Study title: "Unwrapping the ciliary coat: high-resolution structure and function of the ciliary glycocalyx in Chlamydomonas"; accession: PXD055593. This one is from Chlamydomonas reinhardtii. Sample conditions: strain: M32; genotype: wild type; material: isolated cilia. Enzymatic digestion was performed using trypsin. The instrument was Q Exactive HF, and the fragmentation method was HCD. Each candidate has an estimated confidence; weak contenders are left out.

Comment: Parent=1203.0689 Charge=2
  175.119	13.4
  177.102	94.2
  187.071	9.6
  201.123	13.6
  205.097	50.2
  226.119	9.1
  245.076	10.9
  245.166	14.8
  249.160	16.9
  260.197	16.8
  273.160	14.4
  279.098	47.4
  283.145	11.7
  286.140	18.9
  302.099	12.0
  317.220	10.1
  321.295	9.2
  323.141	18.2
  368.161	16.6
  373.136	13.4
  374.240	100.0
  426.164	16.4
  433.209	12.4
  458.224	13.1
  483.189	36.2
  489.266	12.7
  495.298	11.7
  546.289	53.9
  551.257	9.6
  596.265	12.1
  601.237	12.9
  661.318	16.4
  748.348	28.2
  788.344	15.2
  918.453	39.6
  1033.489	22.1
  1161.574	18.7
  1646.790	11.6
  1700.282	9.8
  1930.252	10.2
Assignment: GFYDLYGEDALKDGISDGN[+0.9840]GGLK 99%
Elemental formula: C106H157N25O39
Precursor mass error: +6.7 ppm
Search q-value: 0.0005
Neutral mass: 2404.123 Da
Stretches of unproven order: G1-F2, L5-Y6, G7-L11, G14-I15, L22-K23
Matched peaks:
a2 177.102
GE internal 187.071
IS internal 201.123
b2 205.097
ED internal 245.076
y2 260.197
YD internal 279.098
DGI internal 286.140
GED internal 302.099
y3 317.220
b3 368.161
GEDA internal 373.136
y4 374.240
FYD internal 426.164
b4 483.189
y5 489.266
y6 546.289
y7 661.318
y8 748.348
y10 918.453
y11 1033.489
y12 1161.574
y17 1646.790